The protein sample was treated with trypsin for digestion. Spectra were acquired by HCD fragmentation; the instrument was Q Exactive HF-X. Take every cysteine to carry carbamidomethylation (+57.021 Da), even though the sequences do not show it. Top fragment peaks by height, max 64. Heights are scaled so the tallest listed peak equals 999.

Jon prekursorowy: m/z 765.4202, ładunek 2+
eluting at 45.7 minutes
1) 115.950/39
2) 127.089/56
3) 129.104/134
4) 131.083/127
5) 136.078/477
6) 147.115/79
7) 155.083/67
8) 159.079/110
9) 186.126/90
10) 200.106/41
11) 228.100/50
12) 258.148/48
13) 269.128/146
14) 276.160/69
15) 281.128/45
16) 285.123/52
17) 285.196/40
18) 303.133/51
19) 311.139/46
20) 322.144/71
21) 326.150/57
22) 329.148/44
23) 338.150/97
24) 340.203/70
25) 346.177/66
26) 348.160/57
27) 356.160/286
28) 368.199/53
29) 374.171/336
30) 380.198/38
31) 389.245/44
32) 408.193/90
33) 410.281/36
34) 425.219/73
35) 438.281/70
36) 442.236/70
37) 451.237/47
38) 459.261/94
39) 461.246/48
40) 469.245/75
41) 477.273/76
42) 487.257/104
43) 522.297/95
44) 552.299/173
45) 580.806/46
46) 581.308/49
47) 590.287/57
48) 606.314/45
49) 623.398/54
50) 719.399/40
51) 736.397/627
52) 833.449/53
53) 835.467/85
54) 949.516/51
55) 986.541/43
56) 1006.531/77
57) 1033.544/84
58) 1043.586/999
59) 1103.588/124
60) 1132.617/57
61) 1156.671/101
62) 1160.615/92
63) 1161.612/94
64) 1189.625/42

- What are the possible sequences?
  * SSAGAIPLNIETQTK (confident, 98%)

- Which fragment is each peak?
  y1-H2O 129.104
y1 147.115
int(AGA) 200.106
b3-H2O 228.100
b4-H2O 285.123
b4 303.133
a5 346.177
b5-H2O 356.160
b5 374.171
y4-H2O 459.261
b6-H2O 469.245
y4 477.273
b6 487.257
y9++ 522.297
y5 606.314
y6 719.399
y7 833.449
y9 1043.586
y10 1156.671
Apparently also in the isolation window: SAYSTGKPALGVGPGNVPSYIEK [z=3] - b2 159.079, y2 276.160, b3 322.144, y3 389.245, y6 736.397, y7 835.467, y8 949.516, y9 1006.531, b11 1033.544, y10 1103.588, b12 1132.617, y11 1160.615